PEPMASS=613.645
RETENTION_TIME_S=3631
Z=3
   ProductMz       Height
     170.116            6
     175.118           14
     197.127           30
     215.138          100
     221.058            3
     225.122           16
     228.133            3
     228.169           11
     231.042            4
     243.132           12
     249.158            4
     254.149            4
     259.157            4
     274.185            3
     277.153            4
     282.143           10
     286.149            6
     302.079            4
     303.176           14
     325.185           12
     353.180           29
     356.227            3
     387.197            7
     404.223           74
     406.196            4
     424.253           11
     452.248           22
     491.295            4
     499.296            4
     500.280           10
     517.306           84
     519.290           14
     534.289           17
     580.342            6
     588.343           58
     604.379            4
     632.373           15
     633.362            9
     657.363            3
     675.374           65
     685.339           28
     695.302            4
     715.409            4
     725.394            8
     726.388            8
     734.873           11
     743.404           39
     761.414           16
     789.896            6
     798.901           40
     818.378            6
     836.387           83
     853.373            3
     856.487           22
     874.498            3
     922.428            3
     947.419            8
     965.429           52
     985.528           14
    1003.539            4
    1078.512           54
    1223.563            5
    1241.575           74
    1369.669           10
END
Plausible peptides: unidentified
Observed mass: 1837.913 Da

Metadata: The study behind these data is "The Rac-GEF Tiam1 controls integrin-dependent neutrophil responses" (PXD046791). Taxon: Mus musculus. Sample details: material: neutrophils; treatment: fMLP; bait GST-Rac1-G15A; extract: GST-Rac1-G15A pull-down, high-pH reversed-phase fractions. The protease used was trypsin. Instrument and fragmentation method: Orbitrap Fusion Lumos, HCD.